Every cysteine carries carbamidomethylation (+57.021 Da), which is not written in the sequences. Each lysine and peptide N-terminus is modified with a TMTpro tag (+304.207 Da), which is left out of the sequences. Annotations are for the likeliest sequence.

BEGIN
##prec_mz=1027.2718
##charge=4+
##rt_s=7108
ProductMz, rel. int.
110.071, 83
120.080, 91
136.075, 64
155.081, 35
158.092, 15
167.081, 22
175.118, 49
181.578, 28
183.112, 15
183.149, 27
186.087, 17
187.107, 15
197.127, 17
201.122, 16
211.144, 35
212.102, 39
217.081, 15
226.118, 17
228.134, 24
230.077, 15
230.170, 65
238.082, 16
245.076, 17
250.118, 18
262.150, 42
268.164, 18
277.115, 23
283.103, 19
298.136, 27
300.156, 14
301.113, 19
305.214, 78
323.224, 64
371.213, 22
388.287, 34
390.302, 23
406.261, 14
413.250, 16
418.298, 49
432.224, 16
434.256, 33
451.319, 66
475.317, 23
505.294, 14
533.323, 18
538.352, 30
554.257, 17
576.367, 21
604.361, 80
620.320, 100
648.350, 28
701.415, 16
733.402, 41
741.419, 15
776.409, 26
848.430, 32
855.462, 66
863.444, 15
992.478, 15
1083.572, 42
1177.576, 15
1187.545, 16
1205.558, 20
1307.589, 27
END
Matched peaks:
451.319  y1
538.352  y2
701.415  y3
418.298  b1
533.323  b2
648.350  b3
776.409  b4
863.444  b5
992.478  b6
1307.589  b9
390.302  a1
136.075  immonium Y
305.214  tag ion
Best match: LDDQSEDEALELEGPLIMPGSGSIYSSPGLYSK, probability 0.90
Mods: only the fixed ones | Elemental formula: C168[13C]14H287N37[15N]4O63S | Calculated mass: 4105.0586 Da | Error: -0.1 ppm | Share of listed intensity explained: 23% | From protein: Fermitin family homolog 2 (Fermt2, Q8CIB5) | Position in protein: 155-187 | Observed mass: 4105.058 Da | Residues whose order the peaks leave open: D7-A9, L10-L30

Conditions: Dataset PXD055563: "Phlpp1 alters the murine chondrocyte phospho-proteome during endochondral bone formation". The sample originates from Mus musculus. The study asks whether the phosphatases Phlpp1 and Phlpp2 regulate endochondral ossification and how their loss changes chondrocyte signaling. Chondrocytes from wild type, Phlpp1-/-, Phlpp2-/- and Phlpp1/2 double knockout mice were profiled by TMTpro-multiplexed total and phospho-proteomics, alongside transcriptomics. Protein cleavage by trypsin. Run on Orbitrap Fusion Lumos.